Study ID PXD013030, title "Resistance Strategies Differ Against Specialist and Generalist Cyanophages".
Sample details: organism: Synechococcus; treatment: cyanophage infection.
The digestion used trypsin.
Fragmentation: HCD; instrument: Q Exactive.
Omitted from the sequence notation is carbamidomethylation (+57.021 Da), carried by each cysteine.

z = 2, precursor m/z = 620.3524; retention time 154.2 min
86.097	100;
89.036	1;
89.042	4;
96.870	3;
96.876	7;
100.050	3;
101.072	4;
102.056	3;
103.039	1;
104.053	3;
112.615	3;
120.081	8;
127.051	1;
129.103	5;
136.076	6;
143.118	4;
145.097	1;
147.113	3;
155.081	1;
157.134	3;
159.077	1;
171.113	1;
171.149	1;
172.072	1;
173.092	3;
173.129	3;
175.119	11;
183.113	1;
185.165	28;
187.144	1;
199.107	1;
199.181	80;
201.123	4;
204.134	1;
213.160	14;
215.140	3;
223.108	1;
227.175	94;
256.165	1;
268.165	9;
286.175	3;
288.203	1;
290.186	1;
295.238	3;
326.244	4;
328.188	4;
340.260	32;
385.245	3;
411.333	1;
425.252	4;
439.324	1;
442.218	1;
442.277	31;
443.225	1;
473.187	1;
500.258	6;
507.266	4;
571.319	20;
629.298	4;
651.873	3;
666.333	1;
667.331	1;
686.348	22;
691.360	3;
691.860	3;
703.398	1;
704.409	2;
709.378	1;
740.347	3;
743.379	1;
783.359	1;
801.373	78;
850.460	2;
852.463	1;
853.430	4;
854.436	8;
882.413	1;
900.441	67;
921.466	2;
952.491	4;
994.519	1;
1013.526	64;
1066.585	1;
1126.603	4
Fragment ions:
| m/z | ion |
|---|---|
| 175.119 | y1+ |
| 288.203 | y2+ |
| 442.277 | y4+ |
| 571.319 | y5+ |
| 686.348 | y6+ |
| 801.373 | y7+ |
| 900.441 | y8+ |
| 1013.526 | y9+ |
| 507.266 | y9++ |
| 1126.603 | y10+ |
| 227.175 | b2+ |
| 340.260 | b3+ |
| 439.324 | b4+ |
| 952.491 | b9+ |
| 425.252 | y4-NH3+ |
| 783.359 | y7-H2O+ |
| 199.181 | a2+ |
| 411.333 | a4+ |
| 143.118 | GL-CO internal |
| 155.081 | PG internal |
| 171.113 | GL internal |
| 185.165 | LV-CO internal |
| 213.160 | LV internal |
| 268.165 | PGL internal |
| 326.244 | LLV internal |
| 328.188 | LVD internal |
| 86.097 | immonium L/I |
| 102.056 | immonium E |
Possible peptides: {"LLLVDDEPGLR": "very strong, 99%"}
Molecular formula: C55H94N14O18 | Calculated mass: 1238.6871 Da | Precursor mass error: +2.6 ppm | Intensity explained: 83% | Backbone bonds with an ion: 9 of 10 | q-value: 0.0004 | Neutral mass: 1238.690 Da | Residues the ladder does not order: P8-G9